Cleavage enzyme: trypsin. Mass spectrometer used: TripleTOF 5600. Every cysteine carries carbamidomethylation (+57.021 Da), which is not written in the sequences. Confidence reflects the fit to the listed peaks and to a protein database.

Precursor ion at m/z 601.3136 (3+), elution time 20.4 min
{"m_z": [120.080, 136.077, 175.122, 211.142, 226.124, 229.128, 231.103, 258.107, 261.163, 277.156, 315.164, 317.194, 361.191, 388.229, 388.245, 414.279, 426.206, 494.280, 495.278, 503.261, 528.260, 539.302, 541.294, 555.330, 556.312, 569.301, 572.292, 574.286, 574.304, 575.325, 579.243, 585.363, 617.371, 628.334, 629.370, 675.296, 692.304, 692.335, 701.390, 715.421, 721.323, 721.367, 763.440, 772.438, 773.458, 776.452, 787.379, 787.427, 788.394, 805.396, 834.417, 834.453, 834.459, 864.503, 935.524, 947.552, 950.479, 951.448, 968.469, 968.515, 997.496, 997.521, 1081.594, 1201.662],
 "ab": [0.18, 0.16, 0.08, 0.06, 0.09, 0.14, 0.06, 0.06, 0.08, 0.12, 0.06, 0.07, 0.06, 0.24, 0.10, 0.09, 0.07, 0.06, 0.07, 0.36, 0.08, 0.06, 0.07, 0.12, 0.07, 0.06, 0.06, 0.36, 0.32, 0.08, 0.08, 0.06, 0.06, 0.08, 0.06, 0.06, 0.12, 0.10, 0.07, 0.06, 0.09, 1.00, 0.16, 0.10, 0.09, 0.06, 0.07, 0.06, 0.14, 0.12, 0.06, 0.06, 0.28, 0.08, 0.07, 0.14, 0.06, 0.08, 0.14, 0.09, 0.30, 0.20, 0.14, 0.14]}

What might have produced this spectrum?
FTESNLIYIFADAAAR 99%

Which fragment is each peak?
175.122 (y1) | 317.194 (y3) | 388.229 (y4) | 503.261 (y5) | 574.286 (y6) | 721.367 (y7) | 361.191 (y7²⁺) | 834.453 (y8) | 997.521 (y9) | 579.243 (b5) | 692.335 (b6) | 805.396 (b7) | 968.469 (b8) | 229.128 (y2-NH3) | 675.296 (b6-NH3) | 788.394 (b7-NH3) | 950.479 (b8-H2O) | 951.448 (b8-NH3) | 261.163 (internal IF) | 277.156 (internal IY) | 120.080 (imm(F)) | 136.077 (imm(Y))

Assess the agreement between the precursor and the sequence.
Using the theoretical m/z of 601.3088, one obtains an error of +7.9 ppm.